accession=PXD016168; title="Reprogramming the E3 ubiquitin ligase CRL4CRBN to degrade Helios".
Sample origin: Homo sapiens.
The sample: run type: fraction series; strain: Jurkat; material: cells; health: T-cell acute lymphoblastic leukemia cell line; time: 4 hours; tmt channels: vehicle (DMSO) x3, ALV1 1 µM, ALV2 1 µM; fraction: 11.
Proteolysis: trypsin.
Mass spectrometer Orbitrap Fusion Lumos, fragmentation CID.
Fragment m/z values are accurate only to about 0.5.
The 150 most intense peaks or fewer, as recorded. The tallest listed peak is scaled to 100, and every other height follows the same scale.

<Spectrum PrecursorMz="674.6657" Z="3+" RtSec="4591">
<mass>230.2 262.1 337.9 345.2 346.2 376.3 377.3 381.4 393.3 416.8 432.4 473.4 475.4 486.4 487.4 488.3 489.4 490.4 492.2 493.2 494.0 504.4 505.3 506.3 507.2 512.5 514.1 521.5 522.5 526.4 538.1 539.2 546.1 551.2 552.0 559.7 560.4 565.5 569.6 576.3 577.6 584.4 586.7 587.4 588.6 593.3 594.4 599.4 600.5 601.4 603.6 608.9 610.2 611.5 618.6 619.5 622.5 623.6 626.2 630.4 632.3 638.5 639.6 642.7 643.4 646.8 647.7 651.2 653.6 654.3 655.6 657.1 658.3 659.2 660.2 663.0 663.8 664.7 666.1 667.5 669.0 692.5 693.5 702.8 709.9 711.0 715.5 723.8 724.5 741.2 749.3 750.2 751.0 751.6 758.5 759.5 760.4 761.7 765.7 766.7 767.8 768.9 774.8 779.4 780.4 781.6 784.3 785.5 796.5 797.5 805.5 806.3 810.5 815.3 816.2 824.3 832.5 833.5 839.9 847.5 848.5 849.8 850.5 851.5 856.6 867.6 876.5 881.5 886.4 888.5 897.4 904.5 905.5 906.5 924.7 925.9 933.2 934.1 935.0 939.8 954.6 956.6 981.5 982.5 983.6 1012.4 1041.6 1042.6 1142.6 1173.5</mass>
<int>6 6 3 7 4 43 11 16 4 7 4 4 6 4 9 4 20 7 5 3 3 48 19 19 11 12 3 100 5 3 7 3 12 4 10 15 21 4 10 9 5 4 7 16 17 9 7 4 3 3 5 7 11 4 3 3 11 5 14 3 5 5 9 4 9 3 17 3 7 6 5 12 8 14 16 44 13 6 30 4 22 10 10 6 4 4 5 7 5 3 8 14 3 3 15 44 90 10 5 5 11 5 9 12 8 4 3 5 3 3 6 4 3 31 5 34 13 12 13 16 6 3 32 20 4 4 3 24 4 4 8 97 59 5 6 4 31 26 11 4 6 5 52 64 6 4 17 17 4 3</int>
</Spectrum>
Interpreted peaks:
ion	m/z
b1	345.2
y1	376.3
y1 isotope	377.3
y2-NH3	487.4
b2	492.2
y2	504.4
y2 isotope	505.3
y7^2+	521.5
b9^2+	588.6
b3	593.3
y3-H2O	601.4
y9^2+	622.5
y10^2+	666.1
parent-H2O^3+	669.0
b4	692.5
b5	779.4
b13^2+	824.3
b6-H2O	832.5
y5	847.5
y5 isotope	848.5
b6	850.5
b6 isotope	851.5
y6-H2O	886.4
y6	904.5
y6 isotope	905.5
b7	981.5
y7	1041.6
Rank 1: [TMT6plex]-DFTVSAMHGD[Dehydrated]MDQK[TMT6plex] [very likely]; [TMT6plex]-DFTVSAMHGDMD[Dehydrated]QK[TMT6plex] [long shot]
The peaks do not settle the modification site.
Modifications: a TMT 6/10/11-plex tag on the N-terminus, dehydration on D10 and a TMT 6/10/11-plex tag on K14; Formula: C81[13C]8H138N20[15N]2O27S2; Monoisotopic mass: 2020.9752 Da; Share of listed intensity explained: 38%; Bond coverage: 11 of 13; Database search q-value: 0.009; Protein match: Eukaryotic initiation factor 4A-I (EIF4A1, P60842); Position in protein: 296-309; Species: Homo sapiens; Precursor neutral mass: 2020.975 Da